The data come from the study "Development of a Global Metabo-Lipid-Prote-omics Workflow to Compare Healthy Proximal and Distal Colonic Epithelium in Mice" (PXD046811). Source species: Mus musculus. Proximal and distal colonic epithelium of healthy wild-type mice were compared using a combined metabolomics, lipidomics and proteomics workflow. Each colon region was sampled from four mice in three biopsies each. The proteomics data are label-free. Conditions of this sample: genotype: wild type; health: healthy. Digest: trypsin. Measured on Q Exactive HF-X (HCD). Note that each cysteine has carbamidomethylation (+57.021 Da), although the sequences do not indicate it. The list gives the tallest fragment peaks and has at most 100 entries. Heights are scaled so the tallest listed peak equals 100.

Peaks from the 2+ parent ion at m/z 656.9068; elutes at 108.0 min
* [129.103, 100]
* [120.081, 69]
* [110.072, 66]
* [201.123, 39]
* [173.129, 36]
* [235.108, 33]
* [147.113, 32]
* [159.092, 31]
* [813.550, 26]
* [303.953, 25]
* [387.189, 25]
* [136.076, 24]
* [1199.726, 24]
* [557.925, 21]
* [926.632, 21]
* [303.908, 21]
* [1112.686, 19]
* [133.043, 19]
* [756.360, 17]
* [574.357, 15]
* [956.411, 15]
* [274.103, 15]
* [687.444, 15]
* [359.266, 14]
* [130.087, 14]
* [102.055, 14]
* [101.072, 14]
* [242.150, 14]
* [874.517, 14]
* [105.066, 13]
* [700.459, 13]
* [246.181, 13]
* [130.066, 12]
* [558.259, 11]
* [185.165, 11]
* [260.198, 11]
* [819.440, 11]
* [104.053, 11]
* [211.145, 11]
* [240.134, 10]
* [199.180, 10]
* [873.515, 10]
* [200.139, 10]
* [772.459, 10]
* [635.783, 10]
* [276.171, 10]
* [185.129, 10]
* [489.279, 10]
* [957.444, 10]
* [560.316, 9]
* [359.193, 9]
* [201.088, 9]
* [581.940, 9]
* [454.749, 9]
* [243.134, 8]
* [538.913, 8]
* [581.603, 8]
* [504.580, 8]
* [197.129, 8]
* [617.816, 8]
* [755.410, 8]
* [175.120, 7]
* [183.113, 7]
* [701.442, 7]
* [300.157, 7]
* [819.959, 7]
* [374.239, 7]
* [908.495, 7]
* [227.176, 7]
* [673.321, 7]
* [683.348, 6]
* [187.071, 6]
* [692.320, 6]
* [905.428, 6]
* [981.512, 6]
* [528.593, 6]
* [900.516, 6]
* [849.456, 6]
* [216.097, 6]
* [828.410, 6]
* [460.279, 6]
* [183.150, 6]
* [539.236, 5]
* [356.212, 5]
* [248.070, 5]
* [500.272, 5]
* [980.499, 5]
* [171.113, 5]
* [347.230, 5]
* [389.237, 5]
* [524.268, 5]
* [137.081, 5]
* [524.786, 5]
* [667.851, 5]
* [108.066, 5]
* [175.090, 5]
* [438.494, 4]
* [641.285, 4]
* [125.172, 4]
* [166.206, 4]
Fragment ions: {"147.11": "y1+", "246.18": "y2+", "359.27": "y3+", "700.46": "y6+", "813.55": "y7+", "926.63": "y8+", "1112.69": "y10+", "1199.73": "y11+", "201.12": "b2+", "387.19": "b4+", "500.27": "b5+", "129.10": "y1-H2O+", "130.09": "y1-NH3+", "183.11": "b2-H2O+", "240.13": "b3-H2O+", "173.13": "a2+", "359.19": "a4+", "274.10": "int. SGE", "300.16": "int. GEI", "102.06": "immonium E"}
What it could be:
1. ISGEIIELVLVK | 99%
Chemical formula: C61H109N13O18; Precursor mass error: -1.8 ppm; Matched intensity: 33%; Backbone bonds with an ion: 8 of 11; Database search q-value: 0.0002; Species: Mus musculus; Measured neutral mass: 1311.799 Da; Order taken from the database: G3-E4, E7-V9